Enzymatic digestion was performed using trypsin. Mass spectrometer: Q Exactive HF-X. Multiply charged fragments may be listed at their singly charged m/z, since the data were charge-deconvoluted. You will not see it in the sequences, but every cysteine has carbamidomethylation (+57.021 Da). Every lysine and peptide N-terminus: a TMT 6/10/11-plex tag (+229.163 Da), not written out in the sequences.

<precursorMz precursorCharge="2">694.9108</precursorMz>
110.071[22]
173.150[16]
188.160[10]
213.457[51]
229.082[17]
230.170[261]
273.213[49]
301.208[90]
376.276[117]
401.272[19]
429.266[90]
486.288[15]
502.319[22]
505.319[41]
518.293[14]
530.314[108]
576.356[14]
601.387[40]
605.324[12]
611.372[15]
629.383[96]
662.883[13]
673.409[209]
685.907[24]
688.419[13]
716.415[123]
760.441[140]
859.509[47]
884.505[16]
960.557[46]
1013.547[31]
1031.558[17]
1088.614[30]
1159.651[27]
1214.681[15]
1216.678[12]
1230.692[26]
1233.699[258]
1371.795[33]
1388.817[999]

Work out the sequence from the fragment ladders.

Precursor: m/z 694.9108; charge: 2+; neutral mass: 1387.807 Da.

Start at 19.018 (water plus a proton) and follow the y series from the C-terminus:
y1 376.276: +357.258 = K(+229.16)
y2 505.319: +129.043 = E
y3 576.356: +71.037 = A
y4 673.409: +97.053 = P
y5 760.441: +87.032 = S
y6 859.509: +99.068 = V
y7 960.557: +101.048 = T
y8 1088.614: +128.057 = Q
What remains between the final y ion and the whole peptide (MH+)? 300.20 = A with the terminal +229.16

For the b series, read from the N-terminus and start from a proton (1.007):
b1 301.208: +300.201 = A with the terminal +229.16
b2 429.266: +128.058 = Q
b3 530.314: +101.048 = T
b4 629.383: +99.069 = V
b5 716.415: +87.032 = S
b7 884.505: +168.090 = possibly A + P
b8 1013.547: +129.042 = E
Step from the last b ion to MH+ less water: 357.26 = K(+229.16)

AQTVSPAEK, calculated mass 1387.808 Da, is the peptide that was matched.

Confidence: firm
Ion assignments:
y1 376.276
y2 505.319
y3 576.356
y4 673.409
y5 760.441
y6 859.509
y7 960.557
y8 1088.614
b1 301.208
b2 429.266
b3 530.314
b4 629.383
b5 716.415
b7 884.505
b8 1013.547
b4-H2O 611.372
a1 273.213
a2 401.272
a3 502.319
a4 601.387
a5 688.419
prec-H2O^2 685.907
prec 1388.817
whole tag 230.170